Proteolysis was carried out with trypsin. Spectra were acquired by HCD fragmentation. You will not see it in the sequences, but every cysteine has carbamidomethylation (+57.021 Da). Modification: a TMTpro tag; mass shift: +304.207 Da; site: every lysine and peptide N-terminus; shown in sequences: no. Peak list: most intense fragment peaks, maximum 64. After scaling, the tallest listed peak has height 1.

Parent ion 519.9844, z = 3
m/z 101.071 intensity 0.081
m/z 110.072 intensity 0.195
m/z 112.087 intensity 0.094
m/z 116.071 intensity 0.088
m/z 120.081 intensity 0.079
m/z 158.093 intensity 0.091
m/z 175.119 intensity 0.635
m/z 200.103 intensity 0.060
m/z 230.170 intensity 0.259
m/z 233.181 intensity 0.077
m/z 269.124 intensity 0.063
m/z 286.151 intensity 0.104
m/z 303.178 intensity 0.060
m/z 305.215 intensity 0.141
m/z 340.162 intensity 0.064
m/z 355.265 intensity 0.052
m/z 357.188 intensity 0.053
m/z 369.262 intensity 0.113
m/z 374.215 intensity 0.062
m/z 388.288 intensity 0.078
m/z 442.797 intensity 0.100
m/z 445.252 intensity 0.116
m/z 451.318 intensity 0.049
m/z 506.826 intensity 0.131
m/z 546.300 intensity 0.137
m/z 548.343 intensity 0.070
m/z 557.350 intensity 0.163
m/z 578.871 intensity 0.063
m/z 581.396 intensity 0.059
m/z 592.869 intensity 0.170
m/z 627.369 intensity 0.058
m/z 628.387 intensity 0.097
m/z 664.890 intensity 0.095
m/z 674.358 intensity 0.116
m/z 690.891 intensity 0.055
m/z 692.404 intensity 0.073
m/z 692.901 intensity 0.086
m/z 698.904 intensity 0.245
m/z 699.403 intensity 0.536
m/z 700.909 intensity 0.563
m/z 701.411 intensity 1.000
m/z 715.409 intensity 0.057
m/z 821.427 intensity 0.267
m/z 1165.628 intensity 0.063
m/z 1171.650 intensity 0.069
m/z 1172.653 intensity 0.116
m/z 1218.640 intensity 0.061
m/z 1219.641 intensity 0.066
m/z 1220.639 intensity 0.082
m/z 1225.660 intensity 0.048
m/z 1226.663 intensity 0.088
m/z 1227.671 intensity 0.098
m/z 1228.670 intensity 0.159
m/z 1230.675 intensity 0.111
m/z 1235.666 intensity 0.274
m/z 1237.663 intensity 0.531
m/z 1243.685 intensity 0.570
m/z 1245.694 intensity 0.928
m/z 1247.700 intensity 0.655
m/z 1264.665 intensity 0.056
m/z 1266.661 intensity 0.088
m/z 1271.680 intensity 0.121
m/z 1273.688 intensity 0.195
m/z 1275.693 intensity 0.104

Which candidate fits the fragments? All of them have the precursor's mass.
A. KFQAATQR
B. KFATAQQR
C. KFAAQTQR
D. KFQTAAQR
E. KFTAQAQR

KFQTAAQR (D).

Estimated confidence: 0.99
Assignments: 175.119 y1; 303.178 y2; 374.215 y3; 445.252 y4; 546.300 y5; 674.358 y6; 821.427 y7; 369.262 b1^2; 442.797 b2^2; 506.826 b3^2; 557.350 b4^2; 592.869 b5^2; 628.387 b6^2; 158.093 y1-NH3; 286.151 y2-NH3; 357.188 y3-NH3; 548.343 b4-H2O^2; 101.071 imm. Q; 112.087 imm. R-NH3; 120.081 imm. F; 305.215 intact tag